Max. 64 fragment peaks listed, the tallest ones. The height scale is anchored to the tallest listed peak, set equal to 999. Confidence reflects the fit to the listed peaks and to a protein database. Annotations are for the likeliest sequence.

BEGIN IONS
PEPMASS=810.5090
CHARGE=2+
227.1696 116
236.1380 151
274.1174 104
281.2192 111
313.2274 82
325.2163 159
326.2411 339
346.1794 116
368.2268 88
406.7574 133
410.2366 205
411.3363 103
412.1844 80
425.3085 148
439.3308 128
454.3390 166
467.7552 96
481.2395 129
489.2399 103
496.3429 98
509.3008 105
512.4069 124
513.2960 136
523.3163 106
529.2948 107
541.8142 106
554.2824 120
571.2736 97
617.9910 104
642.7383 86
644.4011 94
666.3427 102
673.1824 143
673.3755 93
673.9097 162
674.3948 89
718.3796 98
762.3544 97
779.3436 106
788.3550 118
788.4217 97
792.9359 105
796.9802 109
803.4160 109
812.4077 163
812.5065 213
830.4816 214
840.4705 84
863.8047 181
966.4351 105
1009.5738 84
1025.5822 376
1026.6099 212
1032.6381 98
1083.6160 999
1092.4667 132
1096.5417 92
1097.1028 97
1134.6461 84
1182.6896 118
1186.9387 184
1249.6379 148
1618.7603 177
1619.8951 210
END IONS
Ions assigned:
673.3755	y6
1025.5822	y10
513.2960	y10++
541.8142	y11++ +G
227.1696	b2 +LI
326.2411	b3 +V
439.3308	b4 +L
First choice: LIVLVGPVGVGLNELK
Confidence in the match: fairly high, 90%
PTMs: none; Monoisotopic mass: 1619.0022 Da; Mass error: +0.8 ppm; Explained intensity: 14%; Bonds covered: 6 of 15; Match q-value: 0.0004; Protein match: MAGUK p55 subfamily member 7 (Mpp7, Q8BVD5); Species: Mus musculus

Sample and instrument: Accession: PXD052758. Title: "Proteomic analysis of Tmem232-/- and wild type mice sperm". This sample is of Mus musculus origin. Recorded for this sample: material: sperm from caudal epididymis; time: 8 weeks old; multiplexed genotypes: Tmem232 knockout and wild type. Enzyme used for proteolysis: trypsin. Measured on timsTOF Pro. Note that fragments of known charge are reported as if singly charged.